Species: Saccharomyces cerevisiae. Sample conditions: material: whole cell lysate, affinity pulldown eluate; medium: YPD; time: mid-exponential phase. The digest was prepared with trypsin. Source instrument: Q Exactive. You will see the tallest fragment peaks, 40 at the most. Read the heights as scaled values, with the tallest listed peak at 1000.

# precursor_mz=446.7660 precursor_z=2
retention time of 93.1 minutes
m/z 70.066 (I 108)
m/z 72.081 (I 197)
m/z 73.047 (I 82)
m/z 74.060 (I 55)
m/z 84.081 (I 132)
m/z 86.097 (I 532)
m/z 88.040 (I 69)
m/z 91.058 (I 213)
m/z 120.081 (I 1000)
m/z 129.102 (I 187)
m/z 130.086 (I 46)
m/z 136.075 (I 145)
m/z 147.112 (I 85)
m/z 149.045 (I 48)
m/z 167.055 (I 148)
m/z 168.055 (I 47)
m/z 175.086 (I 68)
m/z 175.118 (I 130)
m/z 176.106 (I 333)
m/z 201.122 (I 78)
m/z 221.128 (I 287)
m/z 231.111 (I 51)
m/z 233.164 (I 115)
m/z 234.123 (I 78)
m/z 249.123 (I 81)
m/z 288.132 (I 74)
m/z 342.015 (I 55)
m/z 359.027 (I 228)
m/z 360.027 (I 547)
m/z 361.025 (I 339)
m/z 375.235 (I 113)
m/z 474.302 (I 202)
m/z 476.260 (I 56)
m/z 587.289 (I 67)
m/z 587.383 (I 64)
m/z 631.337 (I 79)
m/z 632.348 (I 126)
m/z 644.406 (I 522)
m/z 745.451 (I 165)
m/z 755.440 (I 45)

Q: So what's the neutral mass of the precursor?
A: 891.517 Da; that is (m/z − 1.00728) times 2.

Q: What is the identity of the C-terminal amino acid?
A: It is arginine (R).

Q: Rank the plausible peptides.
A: FTGLVSIR
Probability correct: 99%

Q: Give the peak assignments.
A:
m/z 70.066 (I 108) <unassigned>
m/z 72.081 (I 197) <V immonium>
m/z 73.047 (I 82) <unassigned>
m/z 74.060 (I 55) <T immonium>
m/z 84.081 (I 132) <unassigned>
m/z 86.097 (I 532) <L/I immonium>
m/z 88.040 (I 69) <unassigned>
m/z 91.058 (I 213) <unassigned>
m/z 120.081 (I 1000) <F immonium>
m/z 129.102 (I 187) <unassigned>
m/z 130.086 (I 46) <unassigned>
m/z 136.075 (I 145) <unassigned>
m/z 147.112 (I 85) <unassigned>
m/z 149.045 (I 48) <unassigned>
m/z 167.055 (I 148) <unassigned>
m/z 168.055 (I 47) <unassigned>
m/z 175.086 (I 68) <unassigned>
m/z 175.118 (I 130) <y1>
m/z 176.106 (I 333) <unassigned>
m/z 201.122 (I 78) <internal-SI>
m/z 221.128 (I 287) <a2>
m/z 231.111 (I 51) <b2-H2O>
m/z 233.164 (I 115) <unassigned>
m/z 234.123 (I 78) <unassigned>
m/z 249.123 (I 81) <b2>
m/z 288.132 (I 74) <b3-H2O>
m/z 342.015 (I 55) <unassigned>
m/z 359.027 (I 228) <unassigned>
m/z 360.027 (I 547) <unassigned>
m/z 361.025 (I 339) <unassigned>
m/z 375.235 (I 113) <y3>
m/z 474.302 (I 202) <y4>
m/z 476.260 (I 56) <unassigned>
m/z 587.289 (I 67) <unassigned>
m/z 587.383 (I 64) <y5>
m/z 631.337 (I 79) <unassigned>
m/z 632.348 (I 126) <unassigned>
m/z 644.406 (I 522) <y6>
m/z 745.451 (I 165) <y7>
m/z 755.440 (I 45) <unassigned>

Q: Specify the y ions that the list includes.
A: y1, y3, y4, y5, y6 and y7.

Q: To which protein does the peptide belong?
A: Small ribosomal subunit protein uS17A (RPS11A, P0CX47), residues 60 to 67.